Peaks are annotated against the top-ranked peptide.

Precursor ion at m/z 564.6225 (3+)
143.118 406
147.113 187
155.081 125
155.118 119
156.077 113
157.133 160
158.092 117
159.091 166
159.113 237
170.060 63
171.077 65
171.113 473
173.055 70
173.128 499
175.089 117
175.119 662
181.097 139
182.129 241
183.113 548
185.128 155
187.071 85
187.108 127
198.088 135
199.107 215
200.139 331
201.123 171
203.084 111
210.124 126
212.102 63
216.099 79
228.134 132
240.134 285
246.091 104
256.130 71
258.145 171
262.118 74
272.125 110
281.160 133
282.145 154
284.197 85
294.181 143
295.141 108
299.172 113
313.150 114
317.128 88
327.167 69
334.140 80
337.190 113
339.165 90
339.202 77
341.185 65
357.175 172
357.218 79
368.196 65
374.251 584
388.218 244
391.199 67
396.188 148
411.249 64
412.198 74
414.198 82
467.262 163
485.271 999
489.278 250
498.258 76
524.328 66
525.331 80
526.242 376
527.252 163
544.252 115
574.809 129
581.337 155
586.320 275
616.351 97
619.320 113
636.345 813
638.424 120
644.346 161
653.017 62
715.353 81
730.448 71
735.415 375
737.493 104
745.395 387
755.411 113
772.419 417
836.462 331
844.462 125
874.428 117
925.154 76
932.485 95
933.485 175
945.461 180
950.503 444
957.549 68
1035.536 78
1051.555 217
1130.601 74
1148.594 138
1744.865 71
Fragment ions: 175.119 [y1 +R] | 374.251 [y3 +AK] | 489.278 [y4 +D] | 636.345 [y5 +F] | 735.415 [y6 +V] | 836.462 [y7 +T] | 950.503 [y8 +N] | 1051.555 [y9 +T] | 1148.594 [y10 +P] | 574.809 [y10 2+] | 228.134 [b2 +QV] | 299.172 [b3 +A] | 544.252 [b5 +MN] | 158.092 [y1-NH3] | 619.320 [y5-NH3] | 932.485 [y8-H2O] | 933.485 [y8-NH3] | 1130.601 [y10-H2O] | 210.124 [b2-H2O] | 281.160 [b3-H2O] | 282.145 [b3-NH3] | 412.198 [b4-H2O] | 526.242 [b5-H2O] | 200.139 [a2] | 295.141 [NPT-H2O internal] | 313.150 [NPT internal] | 317.128 [AMN internal] | 334.140 [FDA internal] | 414.198 [PTNT internal]
Potential peptides: {"QVAMNPTNTVFDAKR": "99%"}
Mods: none
Chemical formula: C72H118N22O23S
Monoisotopic mass: 1690.8461 Da
Error: -0.2 ppm
Share of listed intensity explained: 36%
Backbone bonds with an ion: 11 of 14
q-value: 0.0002
Taxon: Madurella mycetomatis
Precursor neutral mass: 1690.846 Da
Peptide ends: one end was not made by the enzyme
Order not shown by the fragments: Q1-V2, M4-N5, A13-K14

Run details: The origin of the sample is Madurella mycetomatis. Experimental condition: strain: MM55; material: mycelia; treatment: iron limitation; time: 7 days; medium: iron-deplete yeast nitrogen base with glucose and glutamine, pH 6.5; extract: SDS lysate, FASP tryptic digest. Peptides were produced with trypsin as the protease. Mass spectrometer: Q Exactive. Fragmentation method: HCD.